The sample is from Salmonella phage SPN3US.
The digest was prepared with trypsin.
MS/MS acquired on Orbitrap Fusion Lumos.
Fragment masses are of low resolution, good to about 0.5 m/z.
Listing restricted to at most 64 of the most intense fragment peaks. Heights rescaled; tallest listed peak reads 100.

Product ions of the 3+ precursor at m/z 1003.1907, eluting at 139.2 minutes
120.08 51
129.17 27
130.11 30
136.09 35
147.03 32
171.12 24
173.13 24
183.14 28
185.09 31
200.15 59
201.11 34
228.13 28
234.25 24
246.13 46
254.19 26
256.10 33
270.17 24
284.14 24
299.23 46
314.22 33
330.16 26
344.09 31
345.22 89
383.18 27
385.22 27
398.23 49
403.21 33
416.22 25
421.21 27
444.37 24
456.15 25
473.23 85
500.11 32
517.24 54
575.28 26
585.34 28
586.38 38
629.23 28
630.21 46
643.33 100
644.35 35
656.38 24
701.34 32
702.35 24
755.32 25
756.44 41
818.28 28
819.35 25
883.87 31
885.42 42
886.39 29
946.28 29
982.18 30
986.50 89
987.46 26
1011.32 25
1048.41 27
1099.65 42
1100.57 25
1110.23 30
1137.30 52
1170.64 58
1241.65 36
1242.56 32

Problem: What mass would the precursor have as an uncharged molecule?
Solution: The expression (m/z − 1.00728) × 3 evaluates to 3006.550 Da.

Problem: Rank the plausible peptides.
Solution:
1. TTAAAC[Carbamidomethyl]LM[Oxidation]TEAPSFANLAALTELGIQVVK - 0.99

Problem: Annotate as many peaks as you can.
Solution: 120.08: immonium F | 130.11: y1-NH3 | 147.03: y1 | 173.13: y3++ or b4++ | 228.13: y2-H2O | 246.13: y2 | 256.10: b3-H2O | 345.22: y3 | 416.22: b5 | 456.15: y4-NH3 | 473.23: y4 | 586.38: y5 | 643.33: y6 | 644.35: y6 iso1 | 756.44: y7 | 818.28: b8-H2O or b16-H2O++ | 883.87: b17++ | 885.42: y8 | 886.39: y8 iso1 | 986.50: y9 | 987.46: y9 iso1 | 1011.32: b20++ | 1048.41: b10-H2O | 1099.65: y10 | 1100.57: y10 iso1 | 1137.30: b11 | 1170.64: y11 | 1241.65: y12 | 1242.56: y12 iso1